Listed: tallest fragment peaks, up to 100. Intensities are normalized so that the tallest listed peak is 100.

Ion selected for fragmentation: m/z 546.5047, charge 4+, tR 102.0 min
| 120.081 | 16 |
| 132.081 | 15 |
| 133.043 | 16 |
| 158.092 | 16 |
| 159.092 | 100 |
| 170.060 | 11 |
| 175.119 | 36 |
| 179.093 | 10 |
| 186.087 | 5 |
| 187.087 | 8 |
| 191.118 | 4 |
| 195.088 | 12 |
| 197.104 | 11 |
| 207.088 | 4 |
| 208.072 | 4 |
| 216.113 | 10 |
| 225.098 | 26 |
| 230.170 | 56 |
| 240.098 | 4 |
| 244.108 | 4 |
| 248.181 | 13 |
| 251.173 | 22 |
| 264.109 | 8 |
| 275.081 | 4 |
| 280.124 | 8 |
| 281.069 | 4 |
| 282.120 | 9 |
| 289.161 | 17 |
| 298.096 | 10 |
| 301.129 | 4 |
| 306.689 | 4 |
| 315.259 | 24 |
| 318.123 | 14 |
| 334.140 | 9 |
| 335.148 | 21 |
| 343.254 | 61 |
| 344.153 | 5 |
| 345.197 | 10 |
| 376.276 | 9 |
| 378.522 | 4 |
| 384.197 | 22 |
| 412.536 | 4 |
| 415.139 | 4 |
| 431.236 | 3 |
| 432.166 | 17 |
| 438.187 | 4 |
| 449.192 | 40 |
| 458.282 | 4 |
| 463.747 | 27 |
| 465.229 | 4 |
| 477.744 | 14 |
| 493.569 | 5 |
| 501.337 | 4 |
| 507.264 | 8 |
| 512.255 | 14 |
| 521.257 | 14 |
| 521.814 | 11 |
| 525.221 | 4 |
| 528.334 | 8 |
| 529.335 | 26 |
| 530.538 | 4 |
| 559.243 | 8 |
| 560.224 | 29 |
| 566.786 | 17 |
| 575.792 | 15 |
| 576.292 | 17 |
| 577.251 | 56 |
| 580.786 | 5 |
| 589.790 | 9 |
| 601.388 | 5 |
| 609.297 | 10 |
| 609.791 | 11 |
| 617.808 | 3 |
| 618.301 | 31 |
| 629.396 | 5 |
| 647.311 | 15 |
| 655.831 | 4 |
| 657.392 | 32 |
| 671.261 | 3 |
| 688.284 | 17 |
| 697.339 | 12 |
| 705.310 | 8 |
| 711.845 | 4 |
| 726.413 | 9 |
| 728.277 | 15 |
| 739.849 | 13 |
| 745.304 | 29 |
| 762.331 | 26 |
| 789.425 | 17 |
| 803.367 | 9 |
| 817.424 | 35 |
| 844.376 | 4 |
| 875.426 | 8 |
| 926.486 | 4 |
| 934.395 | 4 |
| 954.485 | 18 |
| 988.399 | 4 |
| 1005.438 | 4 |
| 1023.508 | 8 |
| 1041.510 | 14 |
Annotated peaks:
y1	175.119
y2	335.148
y3	449.192
y3++	225.098
y4	577.251
y5	705.310
y6	762.331
y8	1005.438
b1	343.254
b2	529.335
b3	657.392
b4	817.424
b5	954.485
b5++	477.744
b6	1041.510
b6++	521.257
b7++	589.790
b8++	618.301
b8+++	412.536
b10++	739.849
b10+++	493.569
y1-NH3	158.092
y2-NH3	318.123
y3-NH3	432.166
y4-H2O	559.243
y4-NH3	560.224
y5-NH3	688.284
y6-NH3	745.304
y8-NH3	988.399
b6-H2O	1023.508
b6-H2O++	512.255
b7-H2O++	580.786
b8-H2O++	609.297
b8-NH3++	609.791
a1	315.259
a2	501.337
a3	629.396
a4	789.425
a5	926.486
internal GQ	186.087
internal HG	195.088
internal GW-CO	216.113
internal GW	244.108
internal SHG-H2O	264.109
internal NC[+57.0215]	275.081
internal SHG	282.120
internal C[+57.0215]H	298.096
internal GWG	301.129
internal HGWG	438.187
imm. C(cam)	133.043
imm. W	159.092
whole tag	230.170
Candidate sequences: {"[+229.1629]-IWQC[+57.0215]HSHGWGQQNC[+57.0215]R": "confident, 99%"}
Mods: a TMT 6/10/11-plex tag on the N-terminus, carbamidomethylation on C4 and carbamidomethylation on C14
Chemical formula: C90[13C]4H136N31[15N]O25S2
Precursor mass error: -0.2 ppm
Intensity explained: 69%
Backbone bonds with an ion: 14 of 14
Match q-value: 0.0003
Taxon: Homo sapiens
Neutral mass: 2181.990 Da
Residues whose order the peaks leave open: none

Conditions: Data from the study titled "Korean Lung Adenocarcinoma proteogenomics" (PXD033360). Organism of origin: Homo sapiens. Sample conditions: material: lung tissue; clinical group: never-smoker lung adenocarcinoma without EGFR or ALK alteration; extract: tryptic peptides, high-pH reversed-phase fraction, global proteome; fraction: 14. Digested with trypsin. Instrument and fragmentation method: Q Exactive, HCD.